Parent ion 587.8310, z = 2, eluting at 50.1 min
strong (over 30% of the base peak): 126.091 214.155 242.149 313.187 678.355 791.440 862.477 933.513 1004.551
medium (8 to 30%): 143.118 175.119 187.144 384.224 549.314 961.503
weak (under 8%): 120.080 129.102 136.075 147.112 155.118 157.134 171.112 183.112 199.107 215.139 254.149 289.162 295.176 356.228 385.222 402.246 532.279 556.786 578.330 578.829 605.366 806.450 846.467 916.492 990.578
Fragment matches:
y1 175.119
y2 289.162
y3 402.246
y4 549.314
y5 678.355
y6 791.440
y7 862.477
y8 933.513
y9 1004.551
b1 171.112
b2 242.149
b3 313.187
b4 384.224
y3-NH3 385.222
y8-NH3 916.492
b3-H2O 295.176
a1 143.118
a2 214.155
a4 356.228
prec-H2O^2 578.829
Imm-F 120.080
Ranking:
1. [Acetyl]-KAAALEFLNR | 0.98
Formula: C53H87N15O15 | Calculated mass: 1173.6506 Da | Matched intensity: 76% | Backbone bonds with an ion: 9 of 9 | Species: Homo sapiens | Measured neutral mass: 1173.647 Da

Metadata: Sample organism: Homo sapiens. Enzyme: trypsin. MS2 fragmentation method: HCD.